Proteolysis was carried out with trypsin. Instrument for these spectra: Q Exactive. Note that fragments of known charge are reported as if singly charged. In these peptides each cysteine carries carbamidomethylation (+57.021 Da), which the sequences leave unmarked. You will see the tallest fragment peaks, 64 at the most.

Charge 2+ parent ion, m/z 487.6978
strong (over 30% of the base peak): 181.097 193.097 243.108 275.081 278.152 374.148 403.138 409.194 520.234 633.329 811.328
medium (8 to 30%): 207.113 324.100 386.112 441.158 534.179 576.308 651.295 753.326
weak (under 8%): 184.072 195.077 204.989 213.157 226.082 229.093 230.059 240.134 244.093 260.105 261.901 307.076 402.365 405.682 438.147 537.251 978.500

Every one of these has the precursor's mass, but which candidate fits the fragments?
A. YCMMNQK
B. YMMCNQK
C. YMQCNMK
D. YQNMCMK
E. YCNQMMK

The answer is E.

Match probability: 99%
What each peak is: y(2) 278.15 | b(2) 324.10 | int NQM 374.15 | int CNQ 403.14 | y(3) 409.19 | b(3) 438.15 | y(4)-NH3 520.23 | int CNQM 534.18 | y(4) 537.25 | y(5) 651.30 | y(6) 811.33